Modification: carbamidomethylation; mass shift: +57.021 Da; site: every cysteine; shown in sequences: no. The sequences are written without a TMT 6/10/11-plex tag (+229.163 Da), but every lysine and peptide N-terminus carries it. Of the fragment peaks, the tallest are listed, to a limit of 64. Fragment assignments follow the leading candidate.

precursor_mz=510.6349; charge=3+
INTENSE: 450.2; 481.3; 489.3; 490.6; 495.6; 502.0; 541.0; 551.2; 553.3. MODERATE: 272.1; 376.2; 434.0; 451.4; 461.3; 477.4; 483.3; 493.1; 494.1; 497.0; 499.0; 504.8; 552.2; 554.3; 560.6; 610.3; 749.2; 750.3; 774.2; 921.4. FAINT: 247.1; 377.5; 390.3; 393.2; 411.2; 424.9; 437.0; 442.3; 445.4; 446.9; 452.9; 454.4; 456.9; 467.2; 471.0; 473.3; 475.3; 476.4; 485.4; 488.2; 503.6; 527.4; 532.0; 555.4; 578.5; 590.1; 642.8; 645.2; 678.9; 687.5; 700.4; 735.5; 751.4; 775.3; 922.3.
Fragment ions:
376.2	y7^2+
393.2	y3
424.9	b6-H2O^2+
434.0	b6^2+
450.2	y4
481.3	b7-H2O^2+
489.3	y9^2+
504.8	precursor-H2O^3+
541.0	b8^2+
551.2	y5
552.2	y5 iso1
553.3	b3
554.3	b3 iso1
642.8	b10^2+
Rank 1: LPIPESITGFAR
Assignment confidence: fairly high, 90%
PTMs: only the fixed ones | Elemental formula: C68[13C]4H117N16[15N]O19 | Calculated mass: 1528.8816 Da | Backbone bonds with an ion: 7 of 11 | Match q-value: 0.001 | Protein: CDGSH iron-sulfur domain-containing protein 2 (CISD2, F1S108) | Protein's organism: Sus scrofa | Measured neutral mass: 1528.883 Da | Order not fixed by the main ion series: L1-I3, P4-E5, A11-R12

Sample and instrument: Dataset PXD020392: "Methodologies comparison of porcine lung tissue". Organism(s): Sus scrofa domesticus. Sample conditions: material: lung tissue; tmt mix: control and hydrogen sulfide inhalation lung samples; fraction: fraction 4. Digestion was done with trypsin. Instrument: Orbitrap Fusion Lumos (fragmentation by CID). Fragments were measured at unit resolution, so match them within 0.5 m/z.